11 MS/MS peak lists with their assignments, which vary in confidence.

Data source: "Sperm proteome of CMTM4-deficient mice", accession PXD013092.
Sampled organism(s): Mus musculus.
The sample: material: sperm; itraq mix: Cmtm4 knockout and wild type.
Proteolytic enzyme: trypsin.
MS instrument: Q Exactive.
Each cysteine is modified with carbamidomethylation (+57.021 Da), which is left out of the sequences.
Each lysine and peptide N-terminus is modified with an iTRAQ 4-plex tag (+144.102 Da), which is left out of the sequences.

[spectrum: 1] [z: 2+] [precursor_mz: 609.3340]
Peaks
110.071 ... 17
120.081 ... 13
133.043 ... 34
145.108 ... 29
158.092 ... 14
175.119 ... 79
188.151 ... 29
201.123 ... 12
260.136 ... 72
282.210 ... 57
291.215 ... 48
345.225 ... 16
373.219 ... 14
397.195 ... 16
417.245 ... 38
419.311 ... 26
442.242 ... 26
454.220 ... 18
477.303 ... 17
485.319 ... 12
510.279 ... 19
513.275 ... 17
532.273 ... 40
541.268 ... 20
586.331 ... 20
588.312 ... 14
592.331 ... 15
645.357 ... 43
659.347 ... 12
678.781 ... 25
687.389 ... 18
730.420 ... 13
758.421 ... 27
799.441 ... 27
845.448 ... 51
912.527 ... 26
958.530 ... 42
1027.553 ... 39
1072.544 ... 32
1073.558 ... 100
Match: DLSAGAVS(fo)AVR, 85%
Theoretical neutral mass: 1216.6534 Da
Precursor mass error: +0.1 ppm
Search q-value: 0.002
Organism: Mus musculus
Peak identities:
y1	175.119
b1	260.136
y9	845.448
y10	958.530
cleaved tag	145.108
b7	758.421
b3-H2O	442.242
b4-H2O	513.275
y3	345.225
b5	588.312
b2	373.219
y1-NH3	158.092
a7	730.420
b6	659.347

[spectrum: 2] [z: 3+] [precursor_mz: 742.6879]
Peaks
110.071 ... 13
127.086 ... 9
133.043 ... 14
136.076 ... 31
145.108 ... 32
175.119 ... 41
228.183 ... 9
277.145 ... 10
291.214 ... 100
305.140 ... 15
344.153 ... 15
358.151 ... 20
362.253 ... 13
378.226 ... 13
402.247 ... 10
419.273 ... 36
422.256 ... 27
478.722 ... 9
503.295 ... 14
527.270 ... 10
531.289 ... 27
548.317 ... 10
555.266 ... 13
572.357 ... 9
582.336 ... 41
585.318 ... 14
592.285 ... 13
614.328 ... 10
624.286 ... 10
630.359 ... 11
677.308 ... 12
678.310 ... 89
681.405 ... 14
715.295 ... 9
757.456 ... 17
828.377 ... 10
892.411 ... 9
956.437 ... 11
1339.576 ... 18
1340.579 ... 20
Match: DGTHCLQCNN(deam)SLVYGAK, 45%; DGTHCLQCN(deam)NSLVYGAK, 45%
The peaks do not settle the modification site.
Organism: Mus musculus
Peak identities for the leading candidate:
y1	291.214
y4	582.336
y3	419.273
cleaved tag	145.108
imm Y	136.076
b5^2	358.151
y5	681.405
imm C(cam)	133.043
imm H	110.071
b4	555.266
y2	362.253
b7	956.437
a4	527.270
y3-NH3	402.247
b6	828.377
b5	715.295
b7^2	478.722

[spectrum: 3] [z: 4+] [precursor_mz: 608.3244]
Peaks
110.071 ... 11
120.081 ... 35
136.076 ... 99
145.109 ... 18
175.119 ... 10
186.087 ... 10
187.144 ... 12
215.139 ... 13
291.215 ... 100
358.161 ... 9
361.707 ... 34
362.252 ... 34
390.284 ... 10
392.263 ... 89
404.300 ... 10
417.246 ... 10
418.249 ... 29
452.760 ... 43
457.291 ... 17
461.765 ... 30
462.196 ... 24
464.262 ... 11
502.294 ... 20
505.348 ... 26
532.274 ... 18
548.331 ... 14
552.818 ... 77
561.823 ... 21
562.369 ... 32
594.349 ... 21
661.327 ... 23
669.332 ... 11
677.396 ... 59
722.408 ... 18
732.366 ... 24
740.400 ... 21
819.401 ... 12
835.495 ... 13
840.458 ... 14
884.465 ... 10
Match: GTGTAEALLQNAYLTIHN(deam)ELR, 80%
Peak identities:
imm Y	136.076
b7	732.366
b6	661.327
cleaved tag	145.109
y4	532.274
imm H	110.071
y5	669.332
y3	417.246
y1	175.119

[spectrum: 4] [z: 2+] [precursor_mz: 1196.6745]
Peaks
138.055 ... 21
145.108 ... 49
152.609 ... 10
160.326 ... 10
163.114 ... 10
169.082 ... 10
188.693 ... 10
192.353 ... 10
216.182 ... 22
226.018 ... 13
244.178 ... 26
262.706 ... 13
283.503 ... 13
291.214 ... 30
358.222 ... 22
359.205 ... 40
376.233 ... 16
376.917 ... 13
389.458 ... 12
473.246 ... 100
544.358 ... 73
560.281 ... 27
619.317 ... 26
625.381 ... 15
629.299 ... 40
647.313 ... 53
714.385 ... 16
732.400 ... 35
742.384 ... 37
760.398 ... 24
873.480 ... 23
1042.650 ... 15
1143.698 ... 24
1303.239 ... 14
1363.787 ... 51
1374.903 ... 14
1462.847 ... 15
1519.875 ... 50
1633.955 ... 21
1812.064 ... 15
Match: VN(deam)NSSLIGVGYTQTLRPGVK, 55%; VNN(deam)SSLIGVGYTQTLRPGVK, 45%
The peaks do not settle the modification site.
Organism: Mus musculus
Peak identities for the leading candidate:
b3	473.246
y4	544.358
b5	647.313
y11	1363.787
y13	1519.875
cleaved tag	145.108
b5-H2O	629.299
b2	359.205
b6-H2O	742.384
a6	732.400
y1	291.214
b4	560.281
a5	619.317
b1	244.178
y9	1143.698
b6	760.398
b7	873.480
a1	216.182
y12	1462.847
y8	1042.650

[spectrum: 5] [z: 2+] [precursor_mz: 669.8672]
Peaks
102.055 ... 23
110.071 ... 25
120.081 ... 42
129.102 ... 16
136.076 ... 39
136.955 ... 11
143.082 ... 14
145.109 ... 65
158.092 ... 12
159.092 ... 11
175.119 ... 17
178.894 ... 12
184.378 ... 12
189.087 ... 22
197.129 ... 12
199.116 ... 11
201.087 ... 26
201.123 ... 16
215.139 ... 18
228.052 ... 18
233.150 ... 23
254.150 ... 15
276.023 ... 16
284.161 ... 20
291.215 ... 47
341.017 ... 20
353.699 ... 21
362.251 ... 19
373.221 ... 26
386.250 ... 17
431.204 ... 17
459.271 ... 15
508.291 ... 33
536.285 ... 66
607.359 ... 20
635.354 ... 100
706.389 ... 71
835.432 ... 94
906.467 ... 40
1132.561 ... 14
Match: DLYVAEALSTL, 99%
Theoretical neutral mass: 1337.7200 Da
Precursor mass error: -0.1 ppm
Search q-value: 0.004
Organism: Mus musculus
Peak identities:
b4	635.354
b6	835.432
b5	706.389
b3	536.285
cleaved tag	145.109
b7	906.467
imm Y	136.076
a3	508.291
AE internal	201.087
b2	373.221
y2	233.150
imm E	102.055
ST internal	189.087
a4	607.359
y2-H2O	215.139
LS internal	201.123

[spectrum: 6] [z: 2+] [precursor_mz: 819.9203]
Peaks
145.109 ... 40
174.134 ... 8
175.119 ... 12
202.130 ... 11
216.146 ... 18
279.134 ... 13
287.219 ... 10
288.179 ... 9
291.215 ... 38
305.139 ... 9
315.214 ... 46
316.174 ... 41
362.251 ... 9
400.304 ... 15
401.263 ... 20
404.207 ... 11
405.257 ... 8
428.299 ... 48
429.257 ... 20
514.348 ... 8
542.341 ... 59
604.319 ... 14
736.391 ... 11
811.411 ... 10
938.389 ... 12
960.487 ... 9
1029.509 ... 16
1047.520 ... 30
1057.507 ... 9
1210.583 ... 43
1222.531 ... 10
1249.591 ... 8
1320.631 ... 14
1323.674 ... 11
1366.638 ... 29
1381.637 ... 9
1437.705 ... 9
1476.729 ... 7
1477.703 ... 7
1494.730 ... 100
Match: GNIYSLNEGYAK, carrying a sodium ion in place of a proton (+21.982 Da) at an undetermined site, 90%
Peak identities:
y9	1210.583
b2	316.174
cleaved tag	145.109
y1	291.215
y8	1047.520
a3	401.263
b3	429.257
y8-H2O	1029.509
y10	1323.674
b1	202.130
precursor-NH3^2	811.411
y7	960.487
y11	1437.705
a2	288.179
b8	1057.507
y2	362.251
a1	174.134

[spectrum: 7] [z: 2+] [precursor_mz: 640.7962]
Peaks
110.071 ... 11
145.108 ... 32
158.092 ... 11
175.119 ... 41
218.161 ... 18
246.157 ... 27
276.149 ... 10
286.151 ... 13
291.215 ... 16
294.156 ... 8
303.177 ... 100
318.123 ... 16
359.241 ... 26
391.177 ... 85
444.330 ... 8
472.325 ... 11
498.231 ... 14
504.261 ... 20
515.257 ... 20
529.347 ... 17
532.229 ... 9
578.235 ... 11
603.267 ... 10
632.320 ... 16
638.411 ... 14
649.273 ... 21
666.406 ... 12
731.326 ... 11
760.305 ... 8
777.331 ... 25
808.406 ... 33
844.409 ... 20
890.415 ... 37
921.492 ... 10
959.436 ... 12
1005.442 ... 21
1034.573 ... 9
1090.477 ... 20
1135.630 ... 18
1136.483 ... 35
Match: MDIQAGS(fo)ACR, 85%
Theoretical neutral mass: 1279.5771 Da
Precursor mass error: +0.6 ppm
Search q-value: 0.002
Peak identities:
b2	391.177
y1	175.119
y8	890.415
cleaved tag	145.108
y7	777.331
y6	649.273
y9	1005.442
b3	504.261
b4	632.320
y2-NH3	318.123
y1-NH3	158.092
y5	578.235
b1	276.149
y7-NH3	760.305

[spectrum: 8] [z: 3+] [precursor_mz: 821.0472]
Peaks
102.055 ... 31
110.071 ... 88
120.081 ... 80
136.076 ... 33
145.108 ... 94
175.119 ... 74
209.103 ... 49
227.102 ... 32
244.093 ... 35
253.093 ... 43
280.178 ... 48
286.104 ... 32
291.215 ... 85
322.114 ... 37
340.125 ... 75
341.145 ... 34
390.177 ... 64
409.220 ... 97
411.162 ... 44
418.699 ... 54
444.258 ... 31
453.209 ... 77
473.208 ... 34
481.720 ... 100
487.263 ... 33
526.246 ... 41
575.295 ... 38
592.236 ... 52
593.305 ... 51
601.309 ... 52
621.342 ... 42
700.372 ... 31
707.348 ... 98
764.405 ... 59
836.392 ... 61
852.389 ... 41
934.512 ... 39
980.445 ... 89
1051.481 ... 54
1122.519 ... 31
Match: YTPSNESGAAASESLFISN(deam)HAY, 90%
Theoretical neutral mass: 2460.1203 Da
Precursor mass error: -0.2 ppm
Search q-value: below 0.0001
Organism: Mus musculus
Peak identities:
b5	707.348
b2	409.220
cleaved tag	145.108
b8	980.445
imm H	110.071
imm F	120.081
ISN(deam)H internal	453.209
SN(deam)H internal	340.125
y3	390.177
b6	836.392
b9	1051.481
y5	592.236
b4	593.305
HA internal	209.103
a1	280.178
SN(deam)HA internal	411.162
N(deam)H internal	253.093
y7	852.389
b4-H2O	575.295
SN(deam)H-H2O internal	322.114
NE internal	244.093
imm Y	136.076
imm E	102.055
b10	1122.519

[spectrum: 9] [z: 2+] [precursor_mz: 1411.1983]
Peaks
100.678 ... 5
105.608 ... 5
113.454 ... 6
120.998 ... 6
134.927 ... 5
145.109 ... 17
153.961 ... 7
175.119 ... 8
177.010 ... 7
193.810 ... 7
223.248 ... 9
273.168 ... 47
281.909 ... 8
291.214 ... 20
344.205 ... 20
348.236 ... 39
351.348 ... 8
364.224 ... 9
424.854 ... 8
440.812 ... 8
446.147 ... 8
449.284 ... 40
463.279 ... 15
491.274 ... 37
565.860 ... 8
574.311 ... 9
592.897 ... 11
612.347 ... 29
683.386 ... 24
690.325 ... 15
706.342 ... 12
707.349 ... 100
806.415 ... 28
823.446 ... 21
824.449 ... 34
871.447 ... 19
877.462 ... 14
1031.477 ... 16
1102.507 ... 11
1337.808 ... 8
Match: QAFTDVATGSLGQGLGAACGMAYTGK isolated at M+1, 98%
Theoretical neutral mass: 2819.3826 Da
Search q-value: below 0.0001
Organism: Mus musculus
Peak identities:
b5	707.349
b1	273.168
y3	449.284
y2	348.236
b3	491.274
y4	612.347
b6	806.415
y5	683.386
y1	291.214
b2	344.205
y7	871.447
cleaved tag	145.109
y8	1031.477
a3	463.279
b5-NH3	690.325
b7	877.462
y9	1102.507
b4-H2O	574.311

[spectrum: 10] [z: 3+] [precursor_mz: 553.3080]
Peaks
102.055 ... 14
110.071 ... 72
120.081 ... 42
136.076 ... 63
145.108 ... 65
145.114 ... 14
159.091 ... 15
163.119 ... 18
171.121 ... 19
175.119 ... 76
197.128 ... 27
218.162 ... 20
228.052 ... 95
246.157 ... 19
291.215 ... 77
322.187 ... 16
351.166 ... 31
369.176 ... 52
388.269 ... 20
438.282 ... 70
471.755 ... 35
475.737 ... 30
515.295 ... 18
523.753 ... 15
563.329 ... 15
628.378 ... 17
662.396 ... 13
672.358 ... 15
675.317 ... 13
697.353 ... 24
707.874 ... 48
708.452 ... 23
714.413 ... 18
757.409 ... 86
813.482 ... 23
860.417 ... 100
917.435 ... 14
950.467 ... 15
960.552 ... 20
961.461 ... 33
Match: VAAQAVEDVLHIAR plus a sodium ion in place of a proton (+21.982 Da), site not determined, 40%
Peak identities:
y1	175.119
imm H	110.071
cleaved tag	145.108
y13^2	707.874
y6	708.452
y2	246.157
y12^2	672.358
b8	950.467

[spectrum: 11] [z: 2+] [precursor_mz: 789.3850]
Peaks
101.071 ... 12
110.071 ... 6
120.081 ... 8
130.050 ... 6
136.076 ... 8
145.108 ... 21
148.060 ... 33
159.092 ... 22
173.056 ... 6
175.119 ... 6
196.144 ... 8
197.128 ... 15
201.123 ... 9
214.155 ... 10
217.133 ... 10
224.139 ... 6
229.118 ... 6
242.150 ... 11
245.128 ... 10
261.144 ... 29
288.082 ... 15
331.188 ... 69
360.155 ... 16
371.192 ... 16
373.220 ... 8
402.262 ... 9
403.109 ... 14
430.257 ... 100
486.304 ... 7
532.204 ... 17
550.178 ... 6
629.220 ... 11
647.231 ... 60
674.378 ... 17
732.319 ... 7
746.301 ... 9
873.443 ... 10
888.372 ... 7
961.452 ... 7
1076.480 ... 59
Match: WVPFDGDDIQLE, 99%
Theoretical neutral mass: 1576.7531 Da
Precursor mass error: +1.5 ppm
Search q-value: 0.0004
Organism: Mus musculus
Peak identities:
b2	430.257
b1	331.188
PFDGDD internal	647.231
b8	1076.480
y1	148.060
y2	261.144
imm W	159.092
cleaved tag	145.108
PFDGD internal	532.204
b4	674.378
y3-H2O	371.192
PFD internal	360.155
DGD internal	288.082
VP internal	197.128
DGDD internal	403.109
imm Q	101.071
IQ internal	242.150
IQ-CO internal	214.155
PF-CO internal	217.133
PF internal	245.128
a2	402.262
DI-CO internal	201.123
imm F	120.081
b7	961.452
DG internal	173.056
DI internal	229.118
y1-H2O	130.050